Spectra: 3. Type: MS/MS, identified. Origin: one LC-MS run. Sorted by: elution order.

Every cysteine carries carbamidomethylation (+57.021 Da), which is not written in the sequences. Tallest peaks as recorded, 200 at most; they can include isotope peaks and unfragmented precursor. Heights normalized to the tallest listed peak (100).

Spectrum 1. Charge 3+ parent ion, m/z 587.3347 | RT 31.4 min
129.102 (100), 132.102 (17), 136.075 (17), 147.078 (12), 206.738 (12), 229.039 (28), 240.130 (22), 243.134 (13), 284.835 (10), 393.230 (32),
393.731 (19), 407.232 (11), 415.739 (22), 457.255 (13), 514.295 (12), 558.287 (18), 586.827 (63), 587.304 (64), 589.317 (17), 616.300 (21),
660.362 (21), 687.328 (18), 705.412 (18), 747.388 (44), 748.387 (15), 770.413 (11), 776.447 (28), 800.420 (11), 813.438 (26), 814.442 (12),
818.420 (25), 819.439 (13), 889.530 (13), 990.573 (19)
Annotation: 129.102 [y1-H2O], 240.130 [b2-NH3], 705.412 [y6], 770.413 [b7], 776.447 [y7], 889.530 [y8], 990.573 [y9]
Top hit: KQAQNTVTLATSIKEK
Chance of being right: 90%
Precursor mass error: -1.0 ppm | Intensity explained: 26%

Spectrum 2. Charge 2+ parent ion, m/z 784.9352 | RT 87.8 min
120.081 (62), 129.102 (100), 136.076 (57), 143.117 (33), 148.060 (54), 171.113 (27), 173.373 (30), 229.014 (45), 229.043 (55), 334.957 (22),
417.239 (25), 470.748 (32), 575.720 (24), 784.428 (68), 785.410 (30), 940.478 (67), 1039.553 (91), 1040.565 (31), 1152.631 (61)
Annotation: 143.117 [int GL-CO], 148.060 [y1], 171.113 [int GL], 417.239 [y4], 470.748 [b8²⁺], 940.478 [b8], 1039.553 [b9], 1040.565 [b9 isotope], 1152.631 [b10]
Top hit: KLNQNLNDVLVGLE
Chance of being right: 90%
Precursor mass error: -0.7 ppm | Intensity explained: 46%

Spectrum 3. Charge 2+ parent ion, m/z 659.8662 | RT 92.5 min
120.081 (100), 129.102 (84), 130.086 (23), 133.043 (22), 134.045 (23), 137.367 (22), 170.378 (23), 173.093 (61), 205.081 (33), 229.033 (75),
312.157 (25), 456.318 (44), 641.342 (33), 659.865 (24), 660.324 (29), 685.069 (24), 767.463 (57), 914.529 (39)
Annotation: 120.081 [immonium F], 134.045 [y1], 173.093 [int TA], 205.081 [y2], 312.157 [int PVD], 456.318 [b4], 659.865 [parent²⁺], 767.463 [b7], 914.529 [b8]
Top hit: KITLPVDFVTAD
Chance of being right: 90%
Precursor mass error: -0.1 ppm | Intensity explained: 55%

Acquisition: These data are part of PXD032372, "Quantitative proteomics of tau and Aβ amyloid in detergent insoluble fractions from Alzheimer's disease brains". Taxonomy: Homo sapiens. Sarkosyl-insoluble pellets from frontal cortex of Alzheimer's disease brains were analysed by quantitative proteomics to measure amyloid-beta and tau peptides and their modifications. All runs are from AD brains; there is no control group. Protein cleavage by Lys-N. The peptide ions were fragmented by HCD; the mass spectrometer was Orbitrap Eclipse.